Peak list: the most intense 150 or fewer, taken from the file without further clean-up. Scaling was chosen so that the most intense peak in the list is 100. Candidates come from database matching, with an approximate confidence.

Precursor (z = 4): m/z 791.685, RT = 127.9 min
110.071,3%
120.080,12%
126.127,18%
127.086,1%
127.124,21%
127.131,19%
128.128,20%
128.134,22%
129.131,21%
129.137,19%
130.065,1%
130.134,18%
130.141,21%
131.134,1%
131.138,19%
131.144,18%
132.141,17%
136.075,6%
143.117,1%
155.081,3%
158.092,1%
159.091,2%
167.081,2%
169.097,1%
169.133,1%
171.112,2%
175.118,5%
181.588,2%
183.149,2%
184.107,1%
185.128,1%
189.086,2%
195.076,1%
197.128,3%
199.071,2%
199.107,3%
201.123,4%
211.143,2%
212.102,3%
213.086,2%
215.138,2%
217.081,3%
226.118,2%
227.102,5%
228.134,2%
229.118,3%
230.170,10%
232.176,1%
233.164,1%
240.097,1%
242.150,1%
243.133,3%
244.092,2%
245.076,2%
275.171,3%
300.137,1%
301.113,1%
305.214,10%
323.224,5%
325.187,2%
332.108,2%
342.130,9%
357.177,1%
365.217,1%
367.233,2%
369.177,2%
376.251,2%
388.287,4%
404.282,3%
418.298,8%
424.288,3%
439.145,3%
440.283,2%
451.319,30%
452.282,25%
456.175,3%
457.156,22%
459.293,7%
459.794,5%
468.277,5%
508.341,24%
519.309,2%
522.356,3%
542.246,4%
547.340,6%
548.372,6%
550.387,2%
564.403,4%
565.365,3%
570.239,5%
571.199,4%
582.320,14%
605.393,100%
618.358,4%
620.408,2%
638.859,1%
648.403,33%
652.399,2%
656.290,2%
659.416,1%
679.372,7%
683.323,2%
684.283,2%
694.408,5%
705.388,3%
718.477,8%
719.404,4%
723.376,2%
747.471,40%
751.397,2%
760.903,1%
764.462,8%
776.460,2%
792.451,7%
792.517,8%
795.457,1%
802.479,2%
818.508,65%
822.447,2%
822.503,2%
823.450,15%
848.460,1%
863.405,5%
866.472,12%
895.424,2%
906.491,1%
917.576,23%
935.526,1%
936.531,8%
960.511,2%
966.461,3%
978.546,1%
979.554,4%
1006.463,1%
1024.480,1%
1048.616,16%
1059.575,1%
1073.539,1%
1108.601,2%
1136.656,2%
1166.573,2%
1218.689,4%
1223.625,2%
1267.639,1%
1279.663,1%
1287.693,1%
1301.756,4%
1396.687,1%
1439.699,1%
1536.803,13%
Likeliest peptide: (+304.21)-FPVVAVMSTGNELLNPEDDLLPGK(+304.21)
How sure: 90%
Elemental formula: C130[13C]14H233N29[15N]4O43S | Monoisotopic mass: 3162.7132 Da | Share of listed intensity explained: 72% | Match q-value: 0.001 | Protein's organism: Mus musculus | Precursor neutral mass: 3162.711 Da
Annotated peaks:
| m/z | ion |
|---|---|
| 120.08 | immonium F |
| 126.13 | tag reporter |
| 127.09 | internal-PG-CO |
| 127.12 | tag reporter |
| 127.13 | tag reporter |
| 128.13 | tag reporter |
| 128.13 | tag reporter |
| 129.13 | tag reporter |
| 129.14 | tag reporter |
| 130.13 | tag reporter |
| 130.14 | tag reporter |
| 131.13 | tag reporter |
| 131.14 | tag reporter |
| 131.14 | tag reporter |
| 132.14 | tag reporter |
| 143.12 | internal-VA-CO |
| 155.08 | internal-PG |
| 169.13 | internal-PV-CO |
| 171.11 | internal-VA |
| 183.15 | internal-LP-CO |
| 184.11 | internal-NP-CO |
| 189.09 | internal-ST |
| 197.13 | internal-PV |
| 199.11 | internal-PE-CO |
| 201.12 | internal-DL-CO |
| 211.14 | internal-LP |
| 212.10 | internal-NP |
| 215.14 | internal-EL-CO |
| 217.08 | internal-ED-CO |
| 227.10 | internal-PE |
| 228.13 | internal-LN |
| 229.12 | internal-DL |
| 243.13 | internal-EL |
| 244.09 | internal-NE |
| 245.08 | internal-ED |
| 301.11 | internal-GNE |
| 305.21 | whole tag |
| 325.19 | internal-LNP |
| 342.13 | internal-PED |
| 357.18 | internal-NEL |
| 367.23 | internal-PVVA |
| 424.29 | a(1) |
| 451.32 | y(1) |
| 452.28 | b(1) |
| 456.18 | internal-NPED |
| 457.16 | internal-PEDD |
| 508.34 | y(2) |
| 570.24 | internal-PEDDL |
| 605.39 | y(3) |
| 620.41 | a(3) |
| 648.40 | b(3) |
| 683.32 | internal-PEDDLL |
| 718.48 | y(4) |
| 747.47 | b(4) |
| 818.51 | b(5) |
| 917.58 | b(6) |
| 1048.62 | b(7) |
| 1218.69 | b(9)-H2O |
| 1536.80 | b(12) |

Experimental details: The biological material was derived from Mus musculus. Sample conditions: material: chondrocytes; extract: total protein (unenriched); fraction: 12. Digest: trypsin. These spectra were measured on Orbitrap Fusion Lumos.